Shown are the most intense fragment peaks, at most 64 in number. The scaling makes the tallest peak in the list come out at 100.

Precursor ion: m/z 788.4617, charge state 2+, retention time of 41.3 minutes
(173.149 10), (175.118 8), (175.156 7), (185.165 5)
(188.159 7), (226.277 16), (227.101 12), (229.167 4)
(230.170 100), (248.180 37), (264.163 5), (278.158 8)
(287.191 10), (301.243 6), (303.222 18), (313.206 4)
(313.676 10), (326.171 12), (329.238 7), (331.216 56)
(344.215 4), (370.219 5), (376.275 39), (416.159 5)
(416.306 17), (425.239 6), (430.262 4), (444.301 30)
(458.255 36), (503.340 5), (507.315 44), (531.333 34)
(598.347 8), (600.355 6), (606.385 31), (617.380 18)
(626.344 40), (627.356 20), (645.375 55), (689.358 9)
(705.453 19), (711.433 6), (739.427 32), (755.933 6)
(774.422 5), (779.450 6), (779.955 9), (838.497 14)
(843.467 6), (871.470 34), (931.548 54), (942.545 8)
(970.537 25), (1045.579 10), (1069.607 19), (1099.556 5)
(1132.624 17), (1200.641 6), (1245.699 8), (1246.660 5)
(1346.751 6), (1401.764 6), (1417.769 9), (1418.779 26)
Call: [TMT6plex]-TISNPEVVMK[TMT6plex] - very strong, 99%
Calculated monoisotopic mass: 1574.9108 Da | Precursor error: -1.2 ppm | Matched intensity: 63% | Bonds covered: 8 of 9 | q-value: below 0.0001 | Protein match: Afadin (AFDN, P55196) | Protein positions: 214-223 | Organism: Homo sapiens
Peaks accounted for:
(173.149 10) ?, (175.118 8) ?, (175.156 7) ?, (185.165 5) ?
(188.159 7) ?, (226.277 16) ?, (227.101 12) int. PE, (229.167 4) ?
(230.170 100) intact tag, (248.180 37) ?, (264.163 5) ?, (278.158 8) ?
(287.191 10) ?, (301.243 6) ?, (303.222 18) a1, (313.206 4) ?
(313.676 10) ?, (326.171 12) int. PEV, (329.238 7) ?, (331.216 56) b1
(344.215 4) ?, (370.219 5) ?, (376.275 39) y1, (416.159 5) ?
(416.306 17) a2, (425.239 6) int. PEVV, (430.262 4) ?, (444.301 30) b2
(458.255 36) ?, (503.340 5) a3, (507.315 44) y2, (531.333 34) b3
(598.347 8) ?, (600.355 6) ?, (606.385 31) y3, (617.380 18) a4
(626.344 40) ?, (627.356 20) ?, (645.375 55) b4, (689.358 9) ?
(705.453 19) y4, (711.433 6) ?, (739.427 32) ?, (755.933 6) ?
(774.422 5) ?, (779.450 6) parent-H2O^2, (779.955 9) parent-NH3^2, (838.497 14) ?
(843.467 6) ?, (871.470 34) b6, (931.548 54) y6, (942.545 8) a7
(970.537 25) b7, (1045.579 10) y7, (1069.607 19) b8, (1099.556 5) ?
(1132.624 17) y8, (1200.641 6) b9, (1245.699 8) y9, (1246.660 5) ?
(1346.751 6) ?, (1401.764 6) ?, (1417.769 9) ?, (1418.779 26) ?

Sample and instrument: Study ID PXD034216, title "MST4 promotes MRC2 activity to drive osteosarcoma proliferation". Organism of origin: Homo sapiens. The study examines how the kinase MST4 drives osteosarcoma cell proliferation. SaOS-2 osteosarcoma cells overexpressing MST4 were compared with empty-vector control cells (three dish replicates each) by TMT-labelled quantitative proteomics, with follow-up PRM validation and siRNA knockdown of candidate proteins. Conditions of this sample: strain: SaOS-2; material: osteosarcoma cells; tmt mix: MST4 overexpression and empty vector control, three replicates each. Cleavage enzyme: trypsin. Note that the data were acquired on Orbitrap Fusion with HCD fragmentation.